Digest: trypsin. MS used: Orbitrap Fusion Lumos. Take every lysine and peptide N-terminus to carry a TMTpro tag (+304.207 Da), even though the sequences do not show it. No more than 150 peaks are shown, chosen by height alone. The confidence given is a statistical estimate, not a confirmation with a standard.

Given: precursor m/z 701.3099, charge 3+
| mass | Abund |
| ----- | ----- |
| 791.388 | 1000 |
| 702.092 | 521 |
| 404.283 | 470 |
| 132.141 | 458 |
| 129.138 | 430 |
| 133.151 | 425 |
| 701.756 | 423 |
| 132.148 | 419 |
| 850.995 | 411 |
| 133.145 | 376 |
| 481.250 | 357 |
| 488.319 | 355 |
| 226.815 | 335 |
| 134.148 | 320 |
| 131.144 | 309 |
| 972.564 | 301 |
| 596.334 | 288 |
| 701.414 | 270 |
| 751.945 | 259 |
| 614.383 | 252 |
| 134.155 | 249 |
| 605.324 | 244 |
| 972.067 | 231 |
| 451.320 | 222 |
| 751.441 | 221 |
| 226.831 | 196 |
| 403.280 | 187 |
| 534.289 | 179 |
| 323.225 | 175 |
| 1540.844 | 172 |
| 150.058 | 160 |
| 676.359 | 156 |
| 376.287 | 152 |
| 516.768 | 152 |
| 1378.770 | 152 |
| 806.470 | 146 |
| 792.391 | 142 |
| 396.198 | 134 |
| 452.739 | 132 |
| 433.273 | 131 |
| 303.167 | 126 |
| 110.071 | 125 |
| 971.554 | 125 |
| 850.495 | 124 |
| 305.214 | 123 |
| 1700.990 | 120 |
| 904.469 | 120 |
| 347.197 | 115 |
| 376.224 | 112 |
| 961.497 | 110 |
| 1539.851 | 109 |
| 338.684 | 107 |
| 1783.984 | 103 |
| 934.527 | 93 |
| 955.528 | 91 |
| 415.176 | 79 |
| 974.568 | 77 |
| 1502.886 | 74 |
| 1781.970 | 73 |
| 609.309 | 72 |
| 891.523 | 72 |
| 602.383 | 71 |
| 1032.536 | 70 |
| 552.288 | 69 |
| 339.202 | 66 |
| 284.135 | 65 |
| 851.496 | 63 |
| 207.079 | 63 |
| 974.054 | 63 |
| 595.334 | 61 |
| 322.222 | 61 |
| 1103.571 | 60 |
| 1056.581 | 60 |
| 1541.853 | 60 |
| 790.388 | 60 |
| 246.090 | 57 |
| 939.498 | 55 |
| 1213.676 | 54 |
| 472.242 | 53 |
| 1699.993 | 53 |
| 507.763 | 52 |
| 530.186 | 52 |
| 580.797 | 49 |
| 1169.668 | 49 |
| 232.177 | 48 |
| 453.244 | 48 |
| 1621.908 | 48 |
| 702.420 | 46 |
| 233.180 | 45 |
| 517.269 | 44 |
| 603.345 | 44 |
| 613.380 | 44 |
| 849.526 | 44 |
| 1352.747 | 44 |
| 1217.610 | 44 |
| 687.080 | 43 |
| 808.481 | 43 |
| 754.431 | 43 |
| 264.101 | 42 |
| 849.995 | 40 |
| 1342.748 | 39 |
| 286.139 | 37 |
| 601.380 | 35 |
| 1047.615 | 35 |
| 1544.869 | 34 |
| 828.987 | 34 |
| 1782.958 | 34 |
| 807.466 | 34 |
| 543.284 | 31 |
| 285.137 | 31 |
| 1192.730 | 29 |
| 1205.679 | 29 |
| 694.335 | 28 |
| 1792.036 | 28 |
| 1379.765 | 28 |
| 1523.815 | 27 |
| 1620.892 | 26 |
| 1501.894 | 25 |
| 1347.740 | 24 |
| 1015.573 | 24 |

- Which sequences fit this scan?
  NDAADLGAAGGMGGMGGMGGM
Probability correct: 99%

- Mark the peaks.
  791.388 = b5, 132.141 = reporter ion, 129.138 = reporter ion, 133.151 = reporter ion, 132.148 = reporter ion, 133.145 = reporter ion, 134.148 = reporter ion, 131.144 = reporter ion, 134.155 = reporter ion, 605.324 = b3, 534.289 = b2, 150.058 = y1, 676.359 = b4, 792.391 = b5 13C, 305.214 = intact tag, 904.469 = b6, 961.497 = b7, 1032.536 = b8, 207.079 = y2, 1103.571 = b9, 246.090 = y3-H2O, 1217.610 = b11, 264.101 = y3